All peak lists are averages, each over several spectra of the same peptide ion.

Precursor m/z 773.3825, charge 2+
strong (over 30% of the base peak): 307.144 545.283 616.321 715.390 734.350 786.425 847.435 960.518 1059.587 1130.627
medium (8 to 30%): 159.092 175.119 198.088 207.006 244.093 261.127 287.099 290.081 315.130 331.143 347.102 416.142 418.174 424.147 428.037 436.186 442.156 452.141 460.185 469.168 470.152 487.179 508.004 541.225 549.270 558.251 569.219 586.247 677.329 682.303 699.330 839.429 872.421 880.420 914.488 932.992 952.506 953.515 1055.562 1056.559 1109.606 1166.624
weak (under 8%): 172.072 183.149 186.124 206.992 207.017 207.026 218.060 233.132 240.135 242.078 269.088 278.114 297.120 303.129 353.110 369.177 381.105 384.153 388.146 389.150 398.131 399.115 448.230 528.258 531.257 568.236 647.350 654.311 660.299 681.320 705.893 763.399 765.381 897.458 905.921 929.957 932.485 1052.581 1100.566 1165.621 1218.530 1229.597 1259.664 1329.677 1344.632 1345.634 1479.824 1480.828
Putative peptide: NGN[Deamidated]EAVLIGQLEC[Carbamidomethyl]K
Probability: 70%
Lower-ranked matches: N[Deamidated]GNEAVLIGQLEC[Carbamidomethyl]K [25%]
Source protein: HTH-type transcriptional repressor AllR (allR, P0ACN4)
Interpreted peaks for the leading candidate:
y(6) 734.350
y(8) 960.518
y(7) 847.435
y(9) 1059.587
y(10) 1130.627
y(2) 307.144
b(5) 487.179
b(6) 586.247
b(3) 287.099
b(7) 699.330
b(4) 416.142
y(4) 549.270
b(5)-17 470.152
y(3)-18 418.174
y(3) 436.186
b(6)-17 569.219
b(5)-18 469.168
internal EC[Carbamidomethyl] 290.081
y(5) 677.329
a(6) 558.251
b(7)-17 682.303
b(4)-18 398.131
y(4)-18 531.257
a(4) 388.146
b(6)-18 568.236
y(5)-17 660.299
y(11) 1259.664
b(4)-17 399.115
b(7)-18 681.320
b(3)-18 269.088
b(2) 172.072

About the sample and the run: The specimen is from Escherichia coli. The experiment used HCD for fragmentation.